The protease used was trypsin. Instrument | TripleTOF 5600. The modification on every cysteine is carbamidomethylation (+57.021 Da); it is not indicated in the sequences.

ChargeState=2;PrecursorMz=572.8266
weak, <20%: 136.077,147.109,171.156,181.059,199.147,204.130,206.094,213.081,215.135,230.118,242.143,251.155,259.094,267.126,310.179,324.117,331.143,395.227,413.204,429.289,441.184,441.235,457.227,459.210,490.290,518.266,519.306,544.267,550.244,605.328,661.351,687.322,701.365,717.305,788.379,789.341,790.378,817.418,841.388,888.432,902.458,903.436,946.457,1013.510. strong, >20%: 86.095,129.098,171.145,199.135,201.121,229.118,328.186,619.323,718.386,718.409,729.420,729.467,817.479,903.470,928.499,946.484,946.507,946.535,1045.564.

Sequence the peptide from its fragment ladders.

At charge 2+, a precursor m/z of 572.8266 gives a neutral mass of 1143.639 Da.

The y ions, taken from the C-terminus, build up from water plus a proton (19.018):
y(n) 490.290: +471.272 = an unresolved gap
y(n) 619.323: +129.033 = E
y(n) 718.409: +99.086 = V
y(n) 817.479: +99.070 = V
y(n) 946.507: +129.028 = E
y(n) 1045.564: +99.057 = V
End of the y ladder to MH+: 99.08 = V

The b ladder begins at 1.007 (a proton) and is read from the N-terminus:
b2 199.147: +198.140 = a gap consistent with V + V
b3 328.186: +129.039 = E

These singly charged ions give only part of the sequence: VVEVVE[471.272].

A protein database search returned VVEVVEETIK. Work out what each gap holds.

The gap of 471.272 is ETIK, calculated 471.269.
The peptide's calculated mass is 1143.639 Da.

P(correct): 99%
Fragment annotation: 86.095 imm(L/I) | 199.147 b2 | 310.179 b3-H2O | 328.186 b3 | 457.227 internal EVVE | 459.210 internal VEET | 490.290 y4 | 619.323 y5 | 701.365 y6-NH3 | 718.409 y6 | 817.479 y7 | 928.499 y8-H2O | 946.507 y8 | 1045.564 y9